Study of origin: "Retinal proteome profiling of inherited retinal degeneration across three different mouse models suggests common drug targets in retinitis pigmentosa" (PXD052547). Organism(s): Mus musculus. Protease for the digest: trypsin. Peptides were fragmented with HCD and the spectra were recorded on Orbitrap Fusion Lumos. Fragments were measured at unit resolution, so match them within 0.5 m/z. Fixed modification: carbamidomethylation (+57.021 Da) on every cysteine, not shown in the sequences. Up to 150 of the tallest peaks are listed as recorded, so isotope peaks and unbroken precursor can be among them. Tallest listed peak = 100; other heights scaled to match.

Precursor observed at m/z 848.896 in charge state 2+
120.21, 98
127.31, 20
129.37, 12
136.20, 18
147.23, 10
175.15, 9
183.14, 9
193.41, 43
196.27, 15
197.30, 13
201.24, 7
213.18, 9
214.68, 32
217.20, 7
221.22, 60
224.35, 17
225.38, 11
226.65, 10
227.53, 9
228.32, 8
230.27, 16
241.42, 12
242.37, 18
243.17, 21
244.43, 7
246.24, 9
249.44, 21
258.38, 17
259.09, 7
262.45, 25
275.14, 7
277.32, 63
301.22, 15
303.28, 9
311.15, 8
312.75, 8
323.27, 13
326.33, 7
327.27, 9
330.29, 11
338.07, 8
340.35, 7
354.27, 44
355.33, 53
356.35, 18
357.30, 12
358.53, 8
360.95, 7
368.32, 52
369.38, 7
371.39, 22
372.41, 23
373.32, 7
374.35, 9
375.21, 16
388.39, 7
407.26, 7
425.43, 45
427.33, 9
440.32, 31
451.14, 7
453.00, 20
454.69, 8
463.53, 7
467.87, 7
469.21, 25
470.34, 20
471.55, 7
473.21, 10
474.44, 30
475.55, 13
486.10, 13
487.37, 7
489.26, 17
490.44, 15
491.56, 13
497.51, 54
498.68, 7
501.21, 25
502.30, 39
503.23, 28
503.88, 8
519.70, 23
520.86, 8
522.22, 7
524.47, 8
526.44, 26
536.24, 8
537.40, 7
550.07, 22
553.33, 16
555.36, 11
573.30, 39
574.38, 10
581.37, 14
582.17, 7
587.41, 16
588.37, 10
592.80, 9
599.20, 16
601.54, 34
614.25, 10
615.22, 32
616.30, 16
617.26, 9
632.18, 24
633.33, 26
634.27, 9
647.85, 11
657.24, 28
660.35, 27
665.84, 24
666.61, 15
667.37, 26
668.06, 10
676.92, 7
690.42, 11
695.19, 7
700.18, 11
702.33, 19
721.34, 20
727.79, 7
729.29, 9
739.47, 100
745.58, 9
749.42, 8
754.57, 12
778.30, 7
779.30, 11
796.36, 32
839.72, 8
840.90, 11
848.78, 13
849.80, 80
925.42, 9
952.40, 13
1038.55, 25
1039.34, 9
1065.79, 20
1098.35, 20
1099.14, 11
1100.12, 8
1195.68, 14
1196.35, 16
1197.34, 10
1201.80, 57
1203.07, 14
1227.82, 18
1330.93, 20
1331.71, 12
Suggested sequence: QENFILGSCGTDQ(+0.98)VK - 85% / none of these - 15%
Molecular formula: C71H113N19O27S
Intensity explained: 13%
Bonds covered: 5 of 14
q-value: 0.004
From protein: Protein rogdi homolog (Rogdi, Q3TDK6)
Position in protein: 58-72
Taxon: Mus musculus
Measured neutral mass: 1695.777 Da
Residues the ladder does not order: Q1-I5, G7-D12
Explained peaks: 147.23 y(1), 246.24 y(2), 375.21 y(3), 952.40 y(9), 632.18 b(5), 745.58 b(6), 473.21 y(4)-NH3, 354.27 b(3)-H2O, 501.21 b(4)-H2O, 502.30 b(4)-NH3, 614.25 b(5)-H2O, 615.22 b(5)-NH3, 120.21 immonium F, 616.30 b(5)-NH3 13C